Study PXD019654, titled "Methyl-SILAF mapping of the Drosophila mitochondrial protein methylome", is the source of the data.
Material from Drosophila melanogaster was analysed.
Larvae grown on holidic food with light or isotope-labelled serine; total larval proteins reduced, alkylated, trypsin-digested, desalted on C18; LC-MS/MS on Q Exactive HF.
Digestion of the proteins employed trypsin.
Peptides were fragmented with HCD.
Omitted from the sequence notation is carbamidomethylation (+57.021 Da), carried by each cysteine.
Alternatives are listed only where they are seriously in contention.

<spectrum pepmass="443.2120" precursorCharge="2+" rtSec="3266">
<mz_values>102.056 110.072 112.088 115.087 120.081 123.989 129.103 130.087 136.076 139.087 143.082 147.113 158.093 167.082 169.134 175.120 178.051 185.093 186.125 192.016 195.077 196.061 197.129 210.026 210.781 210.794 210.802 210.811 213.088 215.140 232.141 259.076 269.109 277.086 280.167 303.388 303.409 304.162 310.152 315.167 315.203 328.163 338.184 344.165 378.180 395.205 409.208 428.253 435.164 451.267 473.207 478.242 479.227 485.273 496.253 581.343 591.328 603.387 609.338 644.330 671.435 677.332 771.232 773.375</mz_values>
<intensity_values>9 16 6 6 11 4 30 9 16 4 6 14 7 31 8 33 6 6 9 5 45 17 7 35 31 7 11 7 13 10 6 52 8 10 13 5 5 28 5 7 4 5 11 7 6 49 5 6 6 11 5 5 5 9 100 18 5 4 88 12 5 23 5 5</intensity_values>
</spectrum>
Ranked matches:
1. EM(ox)ITGYR, secure, 99%
Modifications: oxidation on M2; Elemental formula: C37H60N10O13S; Calculated monoisotopic mass: 884.4062 Da; Share of listed intensity explained: 46%; Cleavages seen: 5 of 6; Observed mass: 884.409 Da; Specificity: one end was not made by the enzyme
Annotation: y1 at 175.120, y2 at 338.184, y3 at 395.205, y4 at 496.253, y5 at 609.338, b2 at 277.086, y1-NH3 at 158.093, y3-NH3 at 378.180, y4-H2O at 478.242, y4-NH3 at 479.227, y5-H2O at 591.328, b2-CH4SO at 213.088, b2-H2O at 259.076, b4-H2O at 473.207, a1 at 102.056, internal IT-H2O at 197.129, internal IT at 215.140, immonium R-NH3 at 112.088, immonium Y at 136.076